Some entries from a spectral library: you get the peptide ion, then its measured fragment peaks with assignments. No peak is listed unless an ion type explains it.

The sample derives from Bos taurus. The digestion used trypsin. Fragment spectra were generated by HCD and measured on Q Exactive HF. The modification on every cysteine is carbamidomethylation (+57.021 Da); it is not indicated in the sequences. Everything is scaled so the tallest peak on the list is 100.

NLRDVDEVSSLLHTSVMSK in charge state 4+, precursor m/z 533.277
(147.113;55) = y(1)
(200.138;40) = a(2)
(216.133;14) = y(2)-H2O
(228.133;20) = b(2)
(234.145;51) = y(2)
(270.144;37) = internal SSL-H2O
(288.155;18) = internal SSL
(499.263;17) = b(4)
(551.284;17) = y(5)
(595.314;29) = y(11)++
(652.330;36) = y(6)
(713.357;78) = b(6)
(789.392;51) = y(7)
(842.400;100) = b(7)
(902.470;21) = y(8)
ID confidence: almost certain, 99%

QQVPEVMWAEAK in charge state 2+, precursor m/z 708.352
(147.113;28) = y(1)
(159.092;15) = imm. W
(201.123;15) = y(2)-NH3
(218.150;24) = y(2)
(239.113;55) = b(2)-H2O
(240.097;65) = b(2)-NH3
(257.124;39) = b(2)
(326.172;26) = internal VPE
(338.183;40) = b(3)-H2O
(356.192;15) = b(3)
(418.231;18) = y(4)
(530.755;15) = y(9)++
(604.309;16) = y(5)
(735.351;21) = y(6)
(834.422;14) = y(7)
(1060.512;100) = y(9)
(1159.571;16) = y(10)
ID confidence: almost certain, 99%

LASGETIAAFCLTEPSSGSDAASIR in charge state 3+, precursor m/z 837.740
(157.134;5) = a(2)
(175.119;11) = y(1)
(185.092;6) = internal PS
(185.128;6) = b(2)
(213.086;7) = internal ET-H2O
(231.097;7) = internal ET
(308.107;6) = internal FC
(375.234;9) = y(3)
(517.309;12) = y(5)
(524.258;14) = y(11)++
(654.348;6) = b(7)-H2O
(672.352;6) = b(7)
(719.368;5) = y(7)
(725.381;7) = b(8)-H2O
(776.389;13) = y(8)
(796.420;4) = b(9)-H2O
(814.430;8) = b(9)
(863.417;20) = y(9)
(950.452;8) = y(10)
(961.490;5) = b(10)
(1029.489;5) = y(11)-H2O
(1047.505;100) = y(11)
(1176.547;8) = y(12)
(1277.587;9) = y(13)
ID confidence: almost certain, 99%